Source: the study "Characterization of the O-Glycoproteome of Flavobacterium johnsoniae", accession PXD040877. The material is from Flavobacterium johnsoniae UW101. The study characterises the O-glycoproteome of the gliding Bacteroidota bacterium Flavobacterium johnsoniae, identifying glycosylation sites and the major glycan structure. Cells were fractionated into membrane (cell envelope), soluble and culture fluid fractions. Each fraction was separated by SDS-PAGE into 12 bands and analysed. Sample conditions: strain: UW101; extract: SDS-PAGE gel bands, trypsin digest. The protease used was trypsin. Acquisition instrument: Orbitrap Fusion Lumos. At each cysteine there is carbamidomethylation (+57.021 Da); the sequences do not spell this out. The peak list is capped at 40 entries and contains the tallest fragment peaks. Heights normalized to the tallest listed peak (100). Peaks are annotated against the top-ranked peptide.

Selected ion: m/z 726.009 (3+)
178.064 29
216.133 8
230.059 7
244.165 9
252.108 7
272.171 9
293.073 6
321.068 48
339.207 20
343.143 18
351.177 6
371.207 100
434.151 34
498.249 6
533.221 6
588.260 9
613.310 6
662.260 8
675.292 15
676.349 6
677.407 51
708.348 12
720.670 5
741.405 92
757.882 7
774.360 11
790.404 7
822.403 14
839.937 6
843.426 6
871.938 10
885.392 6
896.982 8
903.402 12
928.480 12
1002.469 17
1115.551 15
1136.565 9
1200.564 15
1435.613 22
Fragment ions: 244.165 is y2 +PK, 741.405 is y6, 371.207 is y6++, 1200.564 is y11, 708.348 is y13++ +SK, 757.882 is y14++ +V, 822.403 is y15++ +E, 871.938 is y16++ +V, 928.480 is y17++ +L, 321.068 is b2 +CC, 434.151 is b3 +L, 533.221 is b4 +V, 662.260 is b5 +E, 1435.613 is b13, 677.407 is y6-CH4SO, 339.207 is y6-CH4SO++, 1136.565 is y11-CH4SO, 676.349 is y13-CH4SO++, 790.404 is y15-CH4SO++, 839.937 is y16-CH4SO++, 293.073 is a2, 216.133 is int SK, 498.249 is int PRPM[+15.9949]
Candidate: CCLVEVSKGSEADPRPM[+15.9949]PK (0.90)
Modified residues: oxidation on M17
Elemental formula: C89H150N26O31S3
Theoretical neutral mass: 2175.0122 Da
Cleavages seen: 8 of 18
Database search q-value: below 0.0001
Protein match: NADH dehydrogenase subunit G (nuoG, A5FKK1)
Position in protein: 49-67
Neutral mass: 2175.005 Da
Stretches of unproven order: S7-K8, G9-D13, P14-M17, P18-K19